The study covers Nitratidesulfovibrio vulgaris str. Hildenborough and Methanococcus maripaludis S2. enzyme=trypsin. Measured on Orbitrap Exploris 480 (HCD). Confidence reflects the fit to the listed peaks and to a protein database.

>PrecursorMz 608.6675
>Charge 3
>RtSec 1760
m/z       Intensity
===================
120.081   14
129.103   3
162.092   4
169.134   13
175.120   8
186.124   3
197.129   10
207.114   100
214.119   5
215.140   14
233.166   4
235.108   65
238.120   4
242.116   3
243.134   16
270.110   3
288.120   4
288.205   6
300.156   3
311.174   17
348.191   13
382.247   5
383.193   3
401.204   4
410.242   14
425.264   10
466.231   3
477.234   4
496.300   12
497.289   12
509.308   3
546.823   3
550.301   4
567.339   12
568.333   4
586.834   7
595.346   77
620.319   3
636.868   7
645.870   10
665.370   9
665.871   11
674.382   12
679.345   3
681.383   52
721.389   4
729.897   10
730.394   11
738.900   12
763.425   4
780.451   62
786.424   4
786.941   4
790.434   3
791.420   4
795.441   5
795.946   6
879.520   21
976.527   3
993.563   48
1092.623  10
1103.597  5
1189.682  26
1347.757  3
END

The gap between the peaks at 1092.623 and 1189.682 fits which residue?
The gap is 97.059, which matches proline (P), residue mass 97.053.

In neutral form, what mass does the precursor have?
1822.981 Da, where the mass equals 3 times (m/z − 1.00728).

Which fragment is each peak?
175.120 [y1 +R], 288.205 [y2 +L], 425.264 [y3 +H], 496.300 [y4 +A], 567.339 [y5 +A], 681.383 [y6 +N], 780.451 [y7 +V], 879.520 [y8 +V], 993.563 [y9 +N], 497.289 [y9 2+], 1092.623 [y10 +V], 546.823 [y10 2+], 1189.682 [y11 +P], 595.346 [y11 2+], 645.870 [y12 2+ +T], 1347.757 [y13 +G], 674.382 [y13 2+], 738.900 [y14 2+ +E], 795.441 [y15 2+ +I], 235.108 [b2 +SF], 348.191 [b3 +I], 477.234 [b4 +E], 763.425 [y7-NH3], 976.527 [y9-NH3], 586.834 [y11-NH3 2+], 636.868 [y12-H2O 2+], 665.370 [y13-H2O 2+], 665.871 [y13-NH3 2+], 729.897 [y14-H2O 2+], 730.394 [y14-NH3 2+], 207.114 [a2], 169.134 [internal-PV-CO], 186.124 [internal-VN-CO], 197.129 [internal-PV], 214.119 [internal-VN], 215.140 [internal-IE-CO], 243.134 [internal-IE], 270.110 [internal-EGT-H2O], 288.120 [internal-EGT], 300.156 [internal-IEG], 311.174 [internal-PVN], 401.204 [internal-IEGT], 410.242 [internal-PVNV], 509.308 [internal-PVNVV], 120.081 [imm(F)], 795.946 [y15 2+ iso1]

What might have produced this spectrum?
SFIEGTPVNVVNAAHLR (firm)